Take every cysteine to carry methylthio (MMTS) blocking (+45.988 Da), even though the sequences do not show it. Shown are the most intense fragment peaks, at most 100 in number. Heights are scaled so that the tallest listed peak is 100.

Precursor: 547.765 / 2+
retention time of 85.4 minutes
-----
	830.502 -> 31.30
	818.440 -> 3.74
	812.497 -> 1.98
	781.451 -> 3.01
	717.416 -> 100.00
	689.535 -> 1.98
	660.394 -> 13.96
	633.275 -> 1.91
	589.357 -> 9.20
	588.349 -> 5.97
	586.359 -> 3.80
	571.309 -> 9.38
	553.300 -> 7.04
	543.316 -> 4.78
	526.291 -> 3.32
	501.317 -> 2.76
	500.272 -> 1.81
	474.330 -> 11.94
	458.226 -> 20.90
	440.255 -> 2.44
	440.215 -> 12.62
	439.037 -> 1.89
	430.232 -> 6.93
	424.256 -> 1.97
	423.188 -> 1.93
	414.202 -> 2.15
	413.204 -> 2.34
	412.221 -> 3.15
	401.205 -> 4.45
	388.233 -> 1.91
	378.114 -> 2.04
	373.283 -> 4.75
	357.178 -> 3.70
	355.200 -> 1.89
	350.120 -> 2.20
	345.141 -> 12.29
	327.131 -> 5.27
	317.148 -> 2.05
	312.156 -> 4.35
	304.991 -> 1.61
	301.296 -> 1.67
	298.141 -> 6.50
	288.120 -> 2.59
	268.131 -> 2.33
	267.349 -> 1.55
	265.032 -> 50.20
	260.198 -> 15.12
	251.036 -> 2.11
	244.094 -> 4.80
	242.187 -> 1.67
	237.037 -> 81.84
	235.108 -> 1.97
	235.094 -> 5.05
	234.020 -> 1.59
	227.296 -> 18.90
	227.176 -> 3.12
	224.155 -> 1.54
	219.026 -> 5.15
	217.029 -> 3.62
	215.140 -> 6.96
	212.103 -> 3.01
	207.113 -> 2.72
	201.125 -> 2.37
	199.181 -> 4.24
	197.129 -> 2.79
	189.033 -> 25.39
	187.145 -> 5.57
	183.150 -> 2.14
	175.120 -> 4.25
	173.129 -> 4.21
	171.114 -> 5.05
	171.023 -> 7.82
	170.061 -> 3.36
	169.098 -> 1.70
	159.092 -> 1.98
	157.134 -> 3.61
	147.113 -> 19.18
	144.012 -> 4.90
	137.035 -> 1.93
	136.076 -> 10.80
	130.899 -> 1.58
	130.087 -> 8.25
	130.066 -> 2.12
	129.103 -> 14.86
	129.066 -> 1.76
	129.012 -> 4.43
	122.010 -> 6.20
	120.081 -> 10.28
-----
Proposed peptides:
1. DCLGADTLIK: almost certain
Modified residues: only the fixed ones
Backbone bonds with an ion: 8 of 9
Neutral mass: 1093.515 Da
Order taken from the database: D1-C2
Assignments: 129.066 [GA internal] | 129.103 [y(1)-H2O] | 130.087 [y(1)-NH3] | 147.113 [y(1)] | 171.114 [LG internal] | 187.145 [TL-CO internal] | 197.129 [TL-H2O internal] | 199.181 [LI-CO internal] | 215.140 [TL internal] | 227.176 [LI internal] | 237.037 [a(2)] | 242.187 [y(2)-H2O] | 244.094 [GAD internal] | 260.198 [y(2)] | 265.032 [b(2)] | 288.120 [ADT internal] | 345.141 [GADT internal] | 350.120 [a(3)] | 357.178 [LGAD internal] | 373.283 [y(3)] | 378.114 [b(3)] | 401.205 [ADTL internal] | 474.330 [y(4)] | 589.357 [y(5)] | 660.394 [y(6)] | 717.416 [y(7)] | 812.497 [y(8)-H2O] | 830.502 [y(8)]

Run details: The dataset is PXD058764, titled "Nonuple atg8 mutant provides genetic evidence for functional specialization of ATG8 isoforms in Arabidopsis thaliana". The sample comes from Arabidopsis thaliana. Sample details: strain: Col-0; material: seedlings, 7-day-old; extract: streptavidin pull-down of biotinylated proteins, on-bead trypsin digest. Protease: trypsin. MS/MS on Orbitrap Exploris 480, fragmentation by HCD.